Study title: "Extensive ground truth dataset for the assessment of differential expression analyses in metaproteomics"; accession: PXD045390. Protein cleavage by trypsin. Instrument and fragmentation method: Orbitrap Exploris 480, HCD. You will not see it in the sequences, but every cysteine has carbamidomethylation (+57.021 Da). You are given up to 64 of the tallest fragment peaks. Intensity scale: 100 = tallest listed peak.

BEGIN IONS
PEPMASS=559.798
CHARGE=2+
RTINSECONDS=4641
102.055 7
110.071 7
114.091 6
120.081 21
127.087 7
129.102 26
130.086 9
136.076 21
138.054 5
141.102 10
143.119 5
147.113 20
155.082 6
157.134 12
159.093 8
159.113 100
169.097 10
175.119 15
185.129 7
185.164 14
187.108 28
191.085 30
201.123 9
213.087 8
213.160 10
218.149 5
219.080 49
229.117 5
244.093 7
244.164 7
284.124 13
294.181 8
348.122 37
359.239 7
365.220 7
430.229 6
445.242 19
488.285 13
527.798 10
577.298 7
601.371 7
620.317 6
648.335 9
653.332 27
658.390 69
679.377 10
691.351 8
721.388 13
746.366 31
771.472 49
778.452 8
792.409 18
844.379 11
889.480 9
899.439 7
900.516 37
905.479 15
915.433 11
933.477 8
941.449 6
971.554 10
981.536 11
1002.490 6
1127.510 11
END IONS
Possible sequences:
1) M[Oxidation]AEIGIEALR [confident, 99%]
PTMs: oxidation on M1
Formula: C47H83N13O16S
Monoisotopic mass: 1117.5801 Da
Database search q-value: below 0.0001
Observed mass: 1117.581 Da
Residues whose order the peaks leave open: A8-L9
Ion assignments: 175.12 y1, 359.24 y3, 488.29 y4, 601.37 y5, 658.39 y6, 771.47 y7, 900.52 y8, 971.55 y9, 219.08 b2, 348.12 b3, 155.08 b2-CH4SO, 284.12 b3-CH4SO, 191.09 a2, 527.80 prec-CH4SO++, 102.06 imm(E)